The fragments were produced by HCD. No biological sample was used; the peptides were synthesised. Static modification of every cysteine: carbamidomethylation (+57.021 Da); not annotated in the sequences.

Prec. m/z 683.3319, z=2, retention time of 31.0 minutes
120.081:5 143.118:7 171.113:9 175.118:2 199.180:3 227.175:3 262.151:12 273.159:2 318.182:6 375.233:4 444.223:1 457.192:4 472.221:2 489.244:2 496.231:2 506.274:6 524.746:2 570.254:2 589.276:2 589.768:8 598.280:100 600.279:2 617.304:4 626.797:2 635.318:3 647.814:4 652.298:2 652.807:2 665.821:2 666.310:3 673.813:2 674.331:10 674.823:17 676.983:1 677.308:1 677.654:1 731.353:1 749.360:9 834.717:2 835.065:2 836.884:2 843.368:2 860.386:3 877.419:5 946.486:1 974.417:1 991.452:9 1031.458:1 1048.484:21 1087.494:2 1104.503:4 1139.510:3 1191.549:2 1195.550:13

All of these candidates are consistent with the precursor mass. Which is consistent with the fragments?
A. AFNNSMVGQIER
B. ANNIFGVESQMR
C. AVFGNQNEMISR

C, AVFGNQNEMISR.

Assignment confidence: 99%
Labelled peaks:
immonium F: 120.081
a2: 143.118
b2: 171.113
y1: 175.118
y2: 262.151
b3: 318.182
y3: 375.233
b5-NH3: 472.221
b5: 489.244
y8^2+: 496.231
y4: 506.274
y9^2+: 524.746
y10-H2O^2+: 589.276
y10-NH3^2+: 589.768
y10^2+: 598.280
b6-NH3: 600.279
b6: 617.304
y5: 635.318
y11^2+: 647.814
prec-H2O^2+: 674.331
prec-NH3^2+: 674.823
b7: 731.353
y6: 749.360
b8-NH3: 843.368
b8: 860.386
y7: 877.419
y8: 991.452
y9-NH3: 1031.458
y9: 1048.484
b10-NH3: 1087.494
b10: 1104.503
b11: 1191.549
y10: 1195.550